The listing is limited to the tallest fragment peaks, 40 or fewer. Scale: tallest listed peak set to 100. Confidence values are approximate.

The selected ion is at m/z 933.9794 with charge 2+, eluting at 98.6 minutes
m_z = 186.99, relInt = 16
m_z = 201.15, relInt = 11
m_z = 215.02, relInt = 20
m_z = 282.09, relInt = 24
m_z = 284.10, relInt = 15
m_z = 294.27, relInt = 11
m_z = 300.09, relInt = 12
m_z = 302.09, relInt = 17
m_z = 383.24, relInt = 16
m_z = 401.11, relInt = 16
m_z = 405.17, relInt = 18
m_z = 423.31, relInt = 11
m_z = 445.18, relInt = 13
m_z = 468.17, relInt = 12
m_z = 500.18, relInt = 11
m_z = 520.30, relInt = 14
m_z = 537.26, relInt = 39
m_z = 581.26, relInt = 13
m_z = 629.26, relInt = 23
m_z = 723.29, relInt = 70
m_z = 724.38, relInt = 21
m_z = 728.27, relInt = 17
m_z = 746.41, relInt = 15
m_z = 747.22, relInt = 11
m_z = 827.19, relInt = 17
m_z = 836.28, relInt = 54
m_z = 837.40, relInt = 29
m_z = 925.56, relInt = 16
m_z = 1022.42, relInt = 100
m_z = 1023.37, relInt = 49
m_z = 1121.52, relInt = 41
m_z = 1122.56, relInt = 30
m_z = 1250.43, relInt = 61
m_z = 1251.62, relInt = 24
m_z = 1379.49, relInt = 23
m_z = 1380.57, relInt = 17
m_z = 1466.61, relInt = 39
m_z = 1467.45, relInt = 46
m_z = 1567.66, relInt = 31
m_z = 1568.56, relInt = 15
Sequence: VSLTSEEVSVIWNEFK (prob. 99%)
Modifications: none | Formula: C85H131N19O28 | Monoisotopic mass: 1865.9411 Da | Protein match: Uncharacterized protein (HMPREF0389_01033, D6GQQ8) | Observed mass: 1865.944 Da | Residues the ladder does not order: V1-S2, S9-V10, N13-E14, F15-K16
Marked peaks: 294.27 y2 | 537.26 y4 | 723.29 y5 | 836.28 y6 | 1022.42 y8 | 1121.52 y9 | 1250.43 y10 | 1379.49 y11 | 1466.61 y12 | 1567.66 y13 | 186.99 b2 | 300.09 b3 | 401.11 b4 | 746.41 b7 | 405.17 y3-18 | 282.09 b3-18 | 383.24 b4-18 | 728.27 b7-18 | 724.38 y5 13C | 837.40 y6 13C | 1023.37 y8 13C | 1122.56 y9 13C | 1251.62 y10 13C | 1380.57 y11 13C | 1568.56 y13 13C

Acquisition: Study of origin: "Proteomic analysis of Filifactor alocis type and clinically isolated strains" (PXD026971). Sample organism: Filifactor alocis. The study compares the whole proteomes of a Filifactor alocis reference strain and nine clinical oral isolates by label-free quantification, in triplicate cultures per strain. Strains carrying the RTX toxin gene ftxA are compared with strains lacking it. Sample details: material: cells; medium: fastidious anaerobe agar; time: 3 days; extract: tryptic digest (PreOmics iST). Proteolysis was carried out with trypsin. Acquisition details: instrument Orbitrap Fusion, fragmentation HCD. Fragments were measured at unit resolution, so match them within 0.5 m/z.